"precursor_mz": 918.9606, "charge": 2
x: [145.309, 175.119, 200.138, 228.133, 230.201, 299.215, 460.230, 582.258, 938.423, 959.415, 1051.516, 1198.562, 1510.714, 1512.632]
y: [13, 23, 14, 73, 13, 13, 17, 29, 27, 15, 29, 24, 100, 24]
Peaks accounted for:
y_1	175.12
a_3	200.14
b_3	228.13
y_4	582.26
y_7	938.42
y_8	1051.52
y_9	1198.56
y_12	1510.71
Top hit: GGLVPTNFLIQDEYDR, 0.90
Mods: none; Elemental formula: C82H125N21O27; Theoretical neutral mass: 1835.9054 Da; Bond coverage: 7 of 15; Protein match: Branched-chain-amino-acid aminotransferase (ilvE, A0A0H2ZNB6); Residues: 159-174; Precursor neutral mass: 1835.907 Da

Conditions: Organisms in this study: Streptococcus pneumoniae TIGR4 and Streptococcus pneumoniae D39. The sample: strain: D39; genotype: wild type; material: cell lysate; extract: size-exclusion fractions 4-5, >10 kDa, SDS-PAGE band. The protein sample was treated with trypsin for digestion. The spectra come from Q Exactive HF, and fragmentation was by HCD.